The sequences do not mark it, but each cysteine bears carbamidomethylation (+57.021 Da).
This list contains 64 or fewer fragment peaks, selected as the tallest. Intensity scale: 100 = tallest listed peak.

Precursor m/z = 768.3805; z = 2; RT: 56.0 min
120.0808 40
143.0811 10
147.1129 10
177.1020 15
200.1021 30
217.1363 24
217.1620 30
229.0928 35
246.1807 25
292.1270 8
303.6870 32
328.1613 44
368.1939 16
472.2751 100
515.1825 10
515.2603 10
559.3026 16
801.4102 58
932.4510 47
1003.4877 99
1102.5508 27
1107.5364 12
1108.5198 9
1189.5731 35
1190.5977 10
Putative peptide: AAGFSVAMGNASPEVK
Probability: 99%
Other possibilities: none in contention
Mods: none
Chemical formula: C66H106N18O22S
Mass error: +1.0 ppm
Intensity explained: 68%
Bond coverage: 11 of 15
From protein: Cof-type HAD-IIB family hydrolase (IGS65_005730, A0AAX1K0Z1)
Location: 234-249
Species: Streptococcus mutans
Peaks accounted for: 147.1129: y1 | 246.1807: y2 | 472.2751: y4 | 559.3026: y5 | 801.4102: y8 | 932.4510: y9 | 1003.4877: y10 | 1102.5508: y11 | 1189.5731: y12 | 143.0811: b2 | 200.1021: b3 | 515.2603: b6-H2O | 292.1270: internal GFS | 120.0808: imm(F)

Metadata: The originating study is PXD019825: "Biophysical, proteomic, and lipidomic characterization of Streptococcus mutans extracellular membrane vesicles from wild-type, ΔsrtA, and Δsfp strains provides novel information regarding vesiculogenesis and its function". The sample comes from Streptococcus mutans serotype C. Recorded for this sample: material: cytoplasmic membrane; medium: Terleckyj defined medium; genotype: wild type. The digestion used trypsin. Instrument used: Q Exactive HF.